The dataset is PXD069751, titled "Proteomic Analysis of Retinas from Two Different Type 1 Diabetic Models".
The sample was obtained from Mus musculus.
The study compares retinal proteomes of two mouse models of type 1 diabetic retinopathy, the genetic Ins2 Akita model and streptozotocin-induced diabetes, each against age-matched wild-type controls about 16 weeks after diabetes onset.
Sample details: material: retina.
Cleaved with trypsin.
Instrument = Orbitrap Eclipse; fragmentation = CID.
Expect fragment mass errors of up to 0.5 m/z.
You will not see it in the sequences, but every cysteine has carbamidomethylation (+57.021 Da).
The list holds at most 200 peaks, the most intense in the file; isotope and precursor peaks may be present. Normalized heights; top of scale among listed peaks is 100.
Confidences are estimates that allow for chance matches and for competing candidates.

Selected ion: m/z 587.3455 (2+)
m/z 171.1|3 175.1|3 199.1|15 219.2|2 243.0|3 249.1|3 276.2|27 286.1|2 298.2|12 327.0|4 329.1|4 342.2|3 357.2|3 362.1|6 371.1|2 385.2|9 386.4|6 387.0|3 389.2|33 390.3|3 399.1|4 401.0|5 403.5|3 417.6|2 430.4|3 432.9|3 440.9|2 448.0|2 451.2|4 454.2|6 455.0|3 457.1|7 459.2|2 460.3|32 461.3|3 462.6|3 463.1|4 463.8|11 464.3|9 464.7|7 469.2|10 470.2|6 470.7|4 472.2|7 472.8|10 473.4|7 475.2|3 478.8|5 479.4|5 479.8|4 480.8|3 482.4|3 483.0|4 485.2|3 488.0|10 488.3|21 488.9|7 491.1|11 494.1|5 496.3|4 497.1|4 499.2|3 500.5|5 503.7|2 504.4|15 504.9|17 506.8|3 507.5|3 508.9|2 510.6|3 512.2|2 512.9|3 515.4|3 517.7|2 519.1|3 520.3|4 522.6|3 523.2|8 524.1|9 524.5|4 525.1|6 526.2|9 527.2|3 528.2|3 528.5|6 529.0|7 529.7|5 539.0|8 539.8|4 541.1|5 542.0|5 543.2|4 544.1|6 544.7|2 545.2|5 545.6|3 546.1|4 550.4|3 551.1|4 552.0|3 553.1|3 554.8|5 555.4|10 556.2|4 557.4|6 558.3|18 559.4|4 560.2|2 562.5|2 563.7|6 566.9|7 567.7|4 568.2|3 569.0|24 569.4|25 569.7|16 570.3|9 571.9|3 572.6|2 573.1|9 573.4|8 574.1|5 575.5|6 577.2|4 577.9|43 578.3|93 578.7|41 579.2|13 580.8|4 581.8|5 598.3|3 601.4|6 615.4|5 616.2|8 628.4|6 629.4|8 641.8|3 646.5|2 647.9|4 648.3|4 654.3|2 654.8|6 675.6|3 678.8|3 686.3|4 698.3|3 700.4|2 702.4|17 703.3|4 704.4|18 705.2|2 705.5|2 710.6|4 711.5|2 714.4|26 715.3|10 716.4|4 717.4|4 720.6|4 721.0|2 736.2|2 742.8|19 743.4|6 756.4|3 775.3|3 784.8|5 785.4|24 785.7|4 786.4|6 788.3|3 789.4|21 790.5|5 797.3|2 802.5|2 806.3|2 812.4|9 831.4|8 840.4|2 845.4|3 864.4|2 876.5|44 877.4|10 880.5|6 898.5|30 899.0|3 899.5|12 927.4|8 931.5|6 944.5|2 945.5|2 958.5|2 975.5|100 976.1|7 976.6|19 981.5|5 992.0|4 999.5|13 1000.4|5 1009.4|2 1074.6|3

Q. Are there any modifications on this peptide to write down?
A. No, none.

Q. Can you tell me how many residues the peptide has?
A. It has 11 residues.

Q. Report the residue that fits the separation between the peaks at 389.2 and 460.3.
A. The gap equals 71.1 and corresponds to alanine (A), which has a residue mass of 71.0.

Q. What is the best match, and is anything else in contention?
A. VVVSSELALTR (firm, 99%)

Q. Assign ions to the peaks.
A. a2 at 171.1, y1 at 175.1, b2 at 199.1, y2 at 276.2, b3 at 298.2, b4 at 385.2, y3 at 389.2, y3 M+1 at 390.3, b5-H2O at 454.2, y4 at 460.3, y4 M+1 at 461.3, b5 at 472.2, y9(2+) at 488.3, y5-H2O at 555.4, y5-H2O M+1 at 556.2, parent-H2O(2+) at 578.3, b6 at 601.4, y6 at 702.4, y6 M+1 at 703.3, b7 at 714.4, b7 M+1 at 715.3, b8 at 785.4, y7 at 789.4, y7 M+1 at 790.5, y8 at 876.5, y8 M+1 at 877.4, b9-H2O at 880.5, b9 at 898.5, y9 at 975.5, b10 at 999.5, b10 M+1 at 1000.4, y10 at 1074.6